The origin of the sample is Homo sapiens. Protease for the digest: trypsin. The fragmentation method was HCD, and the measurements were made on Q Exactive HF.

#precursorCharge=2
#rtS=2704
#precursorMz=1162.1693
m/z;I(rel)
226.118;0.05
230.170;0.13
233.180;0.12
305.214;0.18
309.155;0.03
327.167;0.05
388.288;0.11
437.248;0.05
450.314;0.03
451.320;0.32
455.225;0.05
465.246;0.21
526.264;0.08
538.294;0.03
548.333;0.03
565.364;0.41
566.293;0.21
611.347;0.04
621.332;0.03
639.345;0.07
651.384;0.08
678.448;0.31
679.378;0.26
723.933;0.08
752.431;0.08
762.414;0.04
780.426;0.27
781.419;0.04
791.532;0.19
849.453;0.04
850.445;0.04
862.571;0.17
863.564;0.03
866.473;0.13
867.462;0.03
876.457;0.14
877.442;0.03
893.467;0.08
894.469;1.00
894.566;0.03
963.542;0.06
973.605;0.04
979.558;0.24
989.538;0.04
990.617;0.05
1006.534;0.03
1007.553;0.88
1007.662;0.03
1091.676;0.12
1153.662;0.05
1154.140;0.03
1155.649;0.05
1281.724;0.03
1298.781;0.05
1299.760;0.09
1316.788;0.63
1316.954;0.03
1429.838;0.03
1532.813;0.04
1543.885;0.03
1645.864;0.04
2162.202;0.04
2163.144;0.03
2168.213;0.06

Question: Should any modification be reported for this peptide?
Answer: Yes, it carries a TMTpro tag on the N-terminus, carbamidomethylation on C1 and a TMTpro tag on K15.

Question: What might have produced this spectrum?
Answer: (tmtpro)-C(cam)TLTNIPQTQALLNK(tmtpro) 99%

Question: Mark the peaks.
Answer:
ion	m/z
internal-PQ	226.118
intact tag	305.214
internal-PQT-H2O	309.155
internal-PQT	327.167
a1	437.248
y1	451.320
internal-PQTQ	455.225
b1	465.246
internal-PQTQA	526.264
a2	538.294
y2-NH3	548.333
y2	565.364
b2	566.293
internal-PQTQAL	639.345
a3	651.384
y3	678.448
b3	679.378
a4	752.431
b4-H2O	762.414
b4	780.426
y4	791.532
y5	862.571
a5	866.473
b5-H2O	876.457
b5-NH3	877.442
b5	894.469
y6-NH3	973.605
a6	979.558
b6-H2O	989.538
b6	1007.553
y7	1091.676
precursor-NH3++	1153.662
y9-H2O	1298.781
y9-NH3	1299.760
y9	1316.788
b11	1532.813

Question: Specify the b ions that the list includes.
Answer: b1, b2, b3, b4, b5, b6 and b11.

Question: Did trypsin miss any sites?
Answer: None.

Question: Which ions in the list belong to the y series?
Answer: y1, y2, y3, y4, y5, y7 and y9.

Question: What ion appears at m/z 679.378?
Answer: The peak at m/z 679.378 is the ion b3, which here means the first 3 residues (CTL), charge 1+.